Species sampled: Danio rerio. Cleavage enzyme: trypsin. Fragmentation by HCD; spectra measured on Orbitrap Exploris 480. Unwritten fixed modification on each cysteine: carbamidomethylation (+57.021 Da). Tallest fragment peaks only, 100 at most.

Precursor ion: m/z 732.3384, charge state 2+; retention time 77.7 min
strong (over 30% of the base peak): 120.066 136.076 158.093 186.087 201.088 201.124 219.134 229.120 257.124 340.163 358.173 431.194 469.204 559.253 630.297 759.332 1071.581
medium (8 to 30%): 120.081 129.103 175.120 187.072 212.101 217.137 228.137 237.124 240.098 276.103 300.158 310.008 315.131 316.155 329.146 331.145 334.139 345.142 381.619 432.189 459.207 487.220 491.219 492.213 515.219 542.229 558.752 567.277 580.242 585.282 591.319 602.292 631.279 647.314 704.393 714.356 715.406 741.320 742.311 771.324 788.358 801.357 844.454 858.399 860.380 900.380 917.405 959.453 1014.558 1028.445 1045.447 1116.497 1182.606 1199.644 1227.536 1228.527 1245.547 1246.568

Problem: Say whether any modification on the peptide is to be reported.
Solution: No.

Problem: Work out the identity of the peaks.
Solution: y1 (120.07), F immonium (120.08), a2 (158.09), b2 (186.09), y2-H2O (201.12), y2 (219.13), b3-NH3 (240.10), b3 (257.12), int(AEV) (300.16), int(GEQ) (315.13), int(EQA) (329.15), int(FGE) (334.14), b4-H2O (340.16), b4 (358.17), int(EPFG) (431.19), b5-H2O (469.20), b5 (487.22), int(PFGEQ) (559.25), b8 (788.36), b9-NH3 (900.38), b9 (917.41), y9-H2O (959.45), b11 (1116.50), b12-H2O (1227.54), b12 (1245.55)

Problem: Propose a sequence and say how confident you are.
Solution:
- NAATEPFGEQAEVT (prob. 0.99)